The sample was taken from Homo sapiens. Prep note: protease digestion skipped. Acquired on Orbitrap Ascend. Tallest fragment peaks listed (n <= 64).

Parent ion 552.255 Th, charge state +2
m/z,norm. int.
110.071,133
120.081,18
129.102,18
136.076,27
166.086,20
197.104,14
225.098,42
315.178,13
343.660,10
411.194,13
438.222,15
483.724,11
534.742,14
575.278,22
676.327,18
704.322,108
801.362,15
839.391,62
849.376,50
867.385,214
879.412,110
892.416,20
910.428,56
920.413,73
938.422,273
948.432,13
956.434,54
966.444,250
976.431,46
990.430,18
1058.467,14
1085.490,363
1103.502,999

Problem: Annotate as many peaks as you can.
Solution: y(1) = 166.086; y(7) = 879.412; y(8) = 966.444; y(8)²⁺ = 483.724; b(2) = 225.098; b(4) = 438.222; b(5) = 575.278; b(6) = 704.322; b(7) = 867.385; b(8) = 938.422; y(8)-H2O = 948.432; b(6)-H2O²⁺ = 343.660; b(7)-H2O = 849.376; b(8)-H2O = 920.413; a(2) = 197.104; a(6) = 676.327; a(7) = 839.391; a(8) = 910.428; precursor = 1103.502; imm(H) = 110.071; imm(F) = 120.081; imm(Y) = 136.076

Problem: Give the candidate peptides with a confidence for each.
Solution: HSGRHEYAF (prob. 99%)

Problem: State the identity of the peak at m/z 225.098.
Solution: The m/z 225.098 peak is b(2), meaning the first 2 residues (HS), charge 1+.